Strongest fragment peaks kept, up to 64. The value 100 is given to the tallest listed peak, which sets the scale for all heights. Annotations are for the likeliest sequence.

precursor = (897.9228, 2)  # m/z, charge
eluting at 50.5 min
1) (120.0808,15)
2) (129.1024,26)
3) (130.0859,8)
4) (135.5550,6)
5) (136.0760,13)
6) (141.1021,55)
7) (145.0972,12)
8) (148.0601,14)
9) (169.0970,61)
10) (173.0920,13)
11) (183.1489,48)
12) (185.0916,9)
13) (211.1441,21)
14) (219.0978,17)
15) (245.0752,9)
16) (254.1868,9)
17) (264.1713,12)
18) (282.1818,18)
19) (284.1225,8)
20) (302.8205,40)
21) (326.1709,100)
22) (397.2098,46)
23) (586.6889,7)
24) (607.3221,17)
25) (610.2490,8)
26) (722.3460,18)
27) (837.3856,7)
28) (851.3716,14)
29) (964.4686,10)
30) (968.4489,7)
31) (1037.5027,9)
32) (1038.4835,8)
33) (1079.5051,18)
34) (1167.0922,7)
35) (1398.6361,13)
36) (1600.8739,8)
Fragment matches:
148.0601  y1 +E
219.0978  y2 +A
1398.6361  y13
169.0970  b2 +AP
282.1818  b3 +L
397.2098  b4 +D
264.1713  b3-H2O
141.1021  a2
254.1868  a3
326.1709  int PLD
607.3221  int PLTSAH
Call: APLDPLTSAHDELDTAE (90%)
Mods: none
Intensity explained: 51%

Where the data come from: Sample details: material: conidial surface peptides (trypsin shaving); medium: potato dextrose agar. The protease here was trypsin. Measured on Q Exactive HF.